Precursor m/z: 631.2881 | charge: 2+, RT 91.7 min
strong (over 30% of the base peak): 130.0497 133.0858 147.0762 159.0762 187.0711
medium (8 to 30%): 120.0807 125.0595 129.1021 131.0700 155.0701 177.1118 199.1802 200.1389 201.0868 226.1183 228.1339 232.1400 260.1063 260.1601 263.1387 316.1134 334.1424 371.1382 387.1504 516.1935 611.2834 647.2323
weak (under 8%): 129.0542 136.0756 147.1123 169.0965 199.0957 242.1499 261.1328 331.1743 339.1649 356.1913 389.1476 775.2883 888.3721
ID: DAEAEMQLNIQ
How sure: firm, 99%
Chemical formula: C51H84N14O21S; Theoretical neutral mass: 1260.5656 Da; Explained intensity: 60%; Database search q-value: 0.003; Source protein: 3'-phosphate/5'-hydroxy nucleic acid ligase (AXG93_93s1330, A0A176WT43); Protein positions: 268-278; Taxon: Marchantia polymorpha; Peptide ends: one end was not made by the enzyme; Order taken from the database: D1-A2
Peak assignments:
y1: 147.0762
y2: 260.1601
b2: 187.0711
b3: 316.1134
b4: 387.1504
b5: 516.1935
b6: 647.2323
b7: 775.2883
b8: 888.3721
y1-NH3: 130.0497
y2-H2O: 242.1499
y3-H2O: 356.1913
a2: 159.0762
internal-LN-CO: 200.1389
internal-AE: 201.0868
internal-LN: 228.1339
internal-MQ: 260.1063
internal-EMQ-H2O: 371.1382
internal-EMQ: 389.1476

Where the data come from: Sample: Marchantia polymorpha. Protein cleavage by trypsin. Instrument: Orbitrap Exploris 480 (fragmentation by HCD).